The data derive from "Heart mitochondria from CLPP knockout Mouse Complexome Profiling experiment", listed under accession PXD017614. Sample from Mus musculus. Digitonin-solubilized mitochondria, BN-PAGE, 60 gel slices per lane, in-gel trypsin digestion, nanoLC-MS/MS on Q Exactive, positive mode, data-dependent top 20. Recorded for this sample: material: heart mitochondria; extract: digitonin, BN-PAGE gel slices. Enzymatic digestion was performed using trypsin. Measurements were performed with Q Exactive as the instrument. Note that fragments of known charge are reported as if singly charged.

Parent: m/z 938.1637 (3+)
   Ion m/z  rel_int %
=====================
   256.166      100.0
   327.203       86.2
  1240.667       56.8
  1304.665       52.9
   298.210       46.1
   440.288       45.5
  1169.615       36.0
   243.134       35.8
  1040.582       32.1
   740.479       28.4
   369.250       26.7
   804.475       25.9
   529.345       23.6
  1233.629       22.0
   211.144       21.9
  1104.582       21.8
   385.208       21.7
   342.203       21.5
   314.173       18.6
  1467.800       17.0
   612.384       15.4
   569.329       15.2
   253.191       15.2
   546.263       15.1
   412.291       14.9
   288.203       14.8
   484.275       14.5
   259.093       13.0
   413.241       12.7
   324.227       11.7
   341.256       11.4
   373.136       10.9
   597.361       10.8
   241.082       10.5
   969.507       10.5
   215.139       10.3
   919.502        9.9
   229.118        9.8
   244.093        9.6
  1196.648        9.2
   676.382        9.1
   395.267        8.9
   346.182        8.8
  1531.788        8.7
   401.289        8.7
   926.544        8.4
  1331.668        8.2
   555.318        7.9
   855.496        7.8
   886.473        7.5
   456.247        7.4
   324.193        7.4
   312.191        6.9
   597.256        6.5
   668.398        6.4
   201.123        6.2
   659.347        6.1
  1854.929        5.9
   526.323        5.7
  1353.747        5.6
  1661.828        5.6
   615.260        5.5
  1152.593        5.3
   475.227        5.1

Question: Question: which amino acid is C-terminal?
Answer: Arginine [R].

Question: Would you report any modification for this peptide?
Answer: Yes, as follows: oxidation on M21.

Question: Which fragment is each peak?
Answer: int. AIA 256.166 | y2 288.203 | b3 298.210 | int. ALE 314.173 | int. LEV-H2O 324.193 | int. AIAA 327.203 | a4 341.256 | int. LEV 342.203 | b4 369.250 | int. EEN 373.136 | int. AALE 385.208 | y3 401.289 | a5 412.291 | int. ALEV 413.241 | b5 440.288 | y5 529.345 | y6-CH4SO 612.384 | y6 676.382 | y7-CH4SO 740.479 | y7 804.475 | y8 919.502 | y9-CH4SO 926.544 | y10-CH4SO 1040.582 | y10 1104.582 | y11 1233.629 | y12-CH4SO 1240.667 | y12 1304.665 | y13-CH4SO 1353.747 | y14-CH4SO 1467.800 | y14 1531.788 | y17-CH4SO 1854.929

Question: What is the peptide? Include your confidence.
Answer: IAIAALEVLEEENLAENADKM(ox)GAILR (prob. 0.99)

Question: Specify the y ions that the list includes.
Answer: y2, y3, y5, y6, y7, y8, y10, y11, y12 and y14.

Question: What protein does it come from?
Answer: Ornithine aminotransferase, mitochondrial (Oat, P29758), residues 332 to 357.

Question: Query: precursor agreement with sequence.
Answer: Since the calculated m/z is 938.1635, the error works out to +0.2 ppm.

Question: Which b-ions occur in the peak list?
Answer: b3, b4 and b5.